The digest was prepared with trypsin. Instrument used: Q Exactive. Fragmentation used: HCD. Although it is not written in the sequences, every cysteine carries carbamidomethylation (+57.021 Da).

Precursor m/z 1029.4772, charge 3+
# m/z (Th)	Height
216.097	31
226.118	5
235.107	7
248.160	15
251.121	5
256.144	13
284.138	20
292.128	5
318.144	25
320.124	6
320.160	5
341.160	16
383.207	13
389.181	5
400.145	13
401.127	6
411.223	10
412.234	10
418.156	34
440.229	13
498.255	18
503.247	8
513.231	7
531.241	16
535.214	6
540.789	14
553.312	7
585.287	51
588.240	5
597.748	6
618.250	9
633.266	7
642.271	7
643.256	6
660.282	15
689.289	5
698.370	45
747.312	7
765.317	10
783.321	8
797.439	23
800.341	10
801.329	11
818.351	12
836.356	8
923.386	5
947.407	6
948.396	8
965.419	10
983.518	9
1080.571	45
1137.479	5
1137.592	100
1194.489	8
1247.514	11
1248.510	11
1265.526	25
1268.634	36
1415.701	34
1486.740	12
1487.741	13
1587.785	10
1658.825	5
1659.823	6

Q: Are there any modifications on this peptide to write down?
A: No, there is none to report.

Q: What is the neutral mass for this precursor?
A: (m/z − 1.00728) × 3 = 3085.410 Da.

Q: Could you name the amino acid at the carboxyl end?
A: The residue is lysine (K).

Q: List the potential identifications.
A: NTSDIESAFGDGAYATAFMGPWVISSYTK 99%

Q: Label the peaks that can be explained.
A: y10 (1137.592) | y5 (585.287) | y6 (698.370) | y9 (1080.571) | y11 (1268.634) | b4 (418.156) | y12 (1415.701) | b2 (216.097) | b13 (1265.526) | y7 (797.439) | y5-H2O++ (284.138) | y4 (498.255) | b5 (531.241) | internal-GPW (341.160) | y2 (248.160) | b6 (660.282) | y9++ (540.789) | internal-PWV (383.207) | internal-GPWV (440.229) | y13 iso1 (1487.741) | b4-H2O (400.145) | b8 (818.351) | y13 (1486.740) | b8-NH3 (801.329) | b13-NH3 (1248.510) | b13-H2O (1247.514) | b8-H2O (800.341) | y14 (1587.785) | y3 (411.223) | b9 (965.419) | y8 (983.518) | a5 (503.247) | b9-NH3 (948.396) | b12 (1194.489) | b5-H2O (513.231) | internal-AY (235.107) | b7 (747.312) | b6-H2O (642.271) | internal-FGD (320.124) | b6-NH3 (643.256) | y15 iso1 (1659.823) | b4-NH3 (401.127) | b9-H2O (947.407) | y15 (1658.825) | internal-GAY (292.128) | internal-TAF (320.160)